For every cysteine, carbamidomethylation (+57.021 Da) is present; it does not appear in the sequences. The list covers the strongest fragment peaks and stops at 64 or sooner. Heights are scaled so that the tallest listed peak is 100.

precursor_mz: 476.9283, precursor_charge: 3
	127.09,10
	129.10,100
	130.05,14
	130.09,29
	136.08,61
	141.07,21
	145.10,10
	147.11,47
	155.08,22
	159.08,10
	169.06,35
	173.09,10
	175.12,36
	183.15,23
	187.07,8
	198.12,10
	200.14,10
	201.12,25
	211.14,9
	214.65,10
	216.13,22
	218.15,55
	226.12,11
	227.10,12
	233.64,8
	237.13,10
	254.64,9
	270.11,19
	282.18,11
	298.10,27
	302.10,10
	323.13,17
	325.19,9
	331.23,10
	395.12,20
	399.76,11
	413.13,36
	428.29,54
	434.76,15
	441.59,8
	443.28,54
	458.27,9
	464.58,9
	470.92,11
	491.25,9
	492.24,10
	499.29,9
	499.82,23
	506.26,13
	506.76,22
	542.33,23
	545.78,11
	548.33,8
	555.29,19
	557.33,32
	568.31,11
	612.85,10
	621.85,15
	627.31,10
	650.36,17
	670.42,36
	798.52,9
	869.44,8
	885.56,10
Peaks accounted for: 147.11 = y_1, 218.15 = y_2, 331.23 = y_3, 428.29 = y_4, 214.65 = y_4 2+, 542.33 = y_5, 670.42 = y_6, 798.52 = y_7, 399.76 = y_7 2+, 885.56 = y_8, 443.28 = y_8 2+, 499.82 = y_9 2+, 557.33 = y_10 2+, 621.85 = y_11 2+, 650.36 = y_12 2+, 187.07 = b_2, 129.10 = y_1-H2O, 130.09 = y_1-NH3, 200.14 = y_2-H2O, 201.12 = y_2-NH3, 434.76 = y_8-NH3 2+, 548.33 = y_10-H2O 2+, 612.85 = y_11-H2O 2+, 169.06 = b_2-H2O, 298.10 = b_3-H2O, 413.13 = b_4-H2O, 869.44 = b_8-H2O, 492.24 = b_9-H2O 2+, 159.08 = a_2, 470.92 = parent-H2O 3+, 183.15 = int(PI-CO), 198.12 = int(SK-H2O), 211.14 = int(PI), 216.13 = int(SK), 282.18 = int(PIA), 302.10 = int(GED), 325.19 = int(NPI), 458.27 = int(SKKN)
Assignment: EGEDLSKKNPIAK - 99%
Elemental formula: C61H105N17O22; Calculated mass: 1427.7620 Da; Mass error: +0.7 ppm

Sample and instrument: The sample analysed here came from Homo sapiens. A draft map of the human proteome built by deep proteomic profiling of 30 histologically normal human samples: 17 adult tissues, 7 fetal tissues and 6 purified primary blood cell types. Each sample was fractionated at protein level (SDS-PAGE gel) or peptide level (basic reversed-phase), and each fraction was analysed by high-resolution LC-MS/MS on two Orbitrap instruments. Sample details: clinical group: histologically normal; time: fetal; material: heart; extract: basic reversed-phase peptide fractionation; method: basic reversed-phase fractionation, LTQ Orbitrap Elite; fraction: 07. Protein cleavage by trypsin. Method used for fragmentation: HCD.